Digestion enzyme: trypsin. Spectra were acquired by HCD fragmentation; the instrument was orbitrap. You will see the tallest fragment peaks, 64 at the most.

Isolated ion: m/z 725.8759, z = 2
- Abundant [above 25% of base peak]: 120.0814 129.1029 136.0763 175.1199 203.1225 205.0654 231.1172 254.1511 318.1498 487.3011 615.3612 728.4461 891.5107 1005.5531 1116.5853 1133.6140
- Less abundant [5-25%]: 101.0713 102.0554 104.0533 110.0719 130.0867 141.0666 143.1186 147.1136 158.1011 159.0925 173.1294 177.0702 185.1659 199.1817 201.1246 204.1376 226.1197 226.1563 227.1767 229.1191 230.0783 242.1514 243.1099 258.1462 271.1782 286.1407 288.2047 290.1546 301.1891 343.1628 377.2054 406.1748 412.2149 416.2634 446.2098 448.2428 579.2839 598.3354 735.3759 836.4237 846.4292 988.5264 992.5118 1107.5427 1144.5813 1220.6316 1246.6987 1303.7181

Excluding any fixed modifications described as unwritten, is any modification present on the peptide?
Yes. To report: oxidation on M1.

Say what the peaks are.
y1 (175.1199); y2 (288.2047); y3 (416.2634); y4 (487.3011); y5 (615.3612); y6 (728.4461); y7 (891.5107); y8 (1005.5531); y9 (1133.6140); y10 (1246.6987); y11 (1303.7181); b2 (205.0654); b3 (318.1498); b4 (446.2098); y2-17 (271.1782); y5-17 (598.3354); y8-17 (988.5264); y9-17 (1116.5853); b2-64 (141.0666); b3-64 (254.1511); a2 (177.0702); a3 (290.1546); int. LQ (242.1514); int. QN (243.1099); int. QNY (406.1748); imm(Q) (101.0713); imm(M) (104.0533); imm(Y) (136.0763)

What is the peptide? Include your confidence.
{"M[+15.9949]GLQNYLQAQIR": "very high"}

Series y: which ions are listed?
y1, y2, y3, y4, y5, y6, y7, y8, y9, y10 and y11.

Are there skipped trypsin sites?
Missed sites: 0.